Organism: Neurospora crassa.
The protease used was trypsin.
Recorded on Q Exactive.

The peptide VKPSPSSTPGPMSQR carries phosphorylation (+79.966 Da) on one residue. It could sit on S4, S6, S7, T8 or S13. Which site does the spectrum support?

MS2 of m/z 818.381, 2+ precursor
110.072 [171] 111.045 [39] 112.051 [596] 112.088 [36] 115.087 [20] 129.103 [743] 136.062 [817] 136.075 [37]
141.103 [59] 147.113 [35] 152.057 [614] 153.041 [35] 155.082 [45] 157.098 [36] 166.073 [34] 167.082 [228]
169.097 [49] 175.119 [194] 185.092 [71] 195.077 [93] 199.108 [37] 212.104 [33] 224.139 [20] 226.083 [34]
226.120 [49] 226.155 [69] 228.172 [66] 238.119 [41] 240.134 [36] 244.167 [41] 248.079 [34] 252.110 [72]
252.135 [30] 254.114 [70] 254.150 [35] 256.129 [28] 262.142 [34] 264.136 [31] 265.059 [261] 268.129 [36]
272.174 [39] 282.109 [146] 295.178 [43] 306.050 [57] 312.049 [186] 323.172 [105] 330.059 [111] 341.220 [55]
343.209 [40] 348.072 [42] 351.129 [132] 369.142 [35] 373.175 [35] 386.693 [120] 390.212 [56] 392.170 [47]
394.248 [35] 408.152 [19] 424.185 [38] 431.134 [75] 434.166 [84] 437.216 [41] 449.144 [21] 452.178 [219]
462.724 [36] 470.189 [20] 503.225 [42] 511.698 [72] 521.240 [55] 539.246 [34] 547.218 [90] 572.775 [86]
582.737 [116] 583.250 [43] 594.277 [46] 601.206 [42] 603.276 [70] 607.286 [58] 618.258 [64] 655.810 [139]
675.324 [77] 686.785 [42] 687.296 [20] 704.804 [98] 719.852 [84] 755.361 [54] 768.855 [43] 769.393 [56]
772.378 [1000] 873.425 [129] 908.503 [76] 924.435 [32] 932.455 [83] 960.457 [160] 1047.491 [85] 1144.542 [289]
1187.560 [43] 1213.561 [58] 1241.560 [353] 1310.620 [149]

The site is S4, that is, VKPS[+79.9663]PSSTPGPMSQR. The ions y11++ at 572.775, y10 at 1047.491 and y11 at 1144.542 fit S4 and not S6. The ions y11++ at 572.775, y9 at 960.457 and y11 at 1144.542 fit S4 and not S7. y8 at 873.425, y9 at 960.457 and y11 at 1144.542 can be explained by S4 but not by T8.

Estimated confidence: 0.99
Fragment assignments:
y7	772.378
y11	1144.542
y1	175.119
y9	960.457
y13-H3PO4	1310.620
y13-H3PO4++	655.810
y8	873.425
y7++	386.693
y13++	704.804
y11++	572.775
y10	1047.491
y6	675.324
b2	228.172
y12-H3PO4	1213.561
y12-H3PO4++	607.286
prec-H3PO4++	769.393
y3	390.212
y14++	768.855
internal TPG-H2O	238.119
y8++	437.216
b8-NH3++	424.185
imm. R-NH3	112.088
internal PSST	373.175
b4-H3PO4	394.248
internal PGP	252.135
internal TPG	256.129
internal PS[+79.9663]PS	449.144